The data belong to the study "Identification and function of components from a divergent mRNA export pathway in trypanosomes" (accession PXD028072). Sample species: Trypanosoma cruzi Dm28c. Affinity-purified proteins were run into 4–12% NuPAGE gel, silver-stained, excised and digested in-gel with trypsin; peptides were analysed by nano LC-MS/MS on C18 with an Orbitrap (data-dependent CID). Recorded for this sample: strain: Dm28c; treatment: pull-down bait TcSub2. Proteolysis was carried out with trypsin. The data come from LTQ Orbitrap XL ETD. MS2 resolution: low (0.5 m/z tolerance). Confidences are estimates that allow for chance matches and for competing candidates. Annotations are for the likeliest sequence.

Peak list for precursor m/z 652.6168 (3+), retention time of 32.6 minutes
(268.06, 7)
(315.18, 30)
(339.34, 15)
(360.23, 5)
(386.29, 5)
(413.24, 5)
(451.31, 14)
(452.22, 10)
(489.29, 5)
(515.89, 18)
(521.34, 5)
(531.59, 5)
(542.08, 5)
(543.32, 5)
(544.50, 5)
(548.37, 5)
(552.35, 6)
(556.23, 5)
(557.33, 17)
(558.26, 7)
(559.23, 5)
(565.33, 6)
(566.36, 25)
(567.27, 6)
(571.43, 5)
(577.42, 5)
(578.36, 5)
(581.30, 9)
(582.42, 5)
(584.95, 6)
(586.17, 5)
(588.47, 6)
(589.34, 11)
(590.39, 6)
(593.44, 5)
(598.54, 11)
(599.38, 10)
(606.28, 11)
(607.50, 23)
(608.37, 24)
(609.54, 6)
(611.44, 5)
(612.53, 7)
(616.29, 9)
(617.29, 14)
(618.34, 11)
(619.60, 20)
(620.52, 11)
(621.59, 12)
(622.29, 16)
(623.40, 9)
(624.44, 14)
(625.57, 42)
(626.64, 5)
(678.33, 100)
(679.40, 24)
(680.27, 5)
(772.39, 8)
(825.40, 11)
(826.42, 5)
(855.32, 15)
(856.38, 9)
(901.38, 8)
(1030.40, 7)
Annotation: 581.30 (y4), 678.33 (y5 +P), 825.40 (y6 +M(+15.99)), 772.39 (b6), 901.38 (b7 +E), 451.31 (b7^2), 1030.40 (b8 +E), 515.89 (b8^2), 566.36 (b9^2 +T), 557.33 (b9-H2O^2), 679.40 (y5 M+1), 826.42 (y6 M+1)
Proposed peptide: HRYPSMEETM(+15.99)PENYR [99%]
Elemental formula: C82H122N24O28S2; Mass error: -0.8 ppm; Bond coverage: 6 of 14; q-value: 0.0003; Stretches of unproven order: H1-M6, E12-R15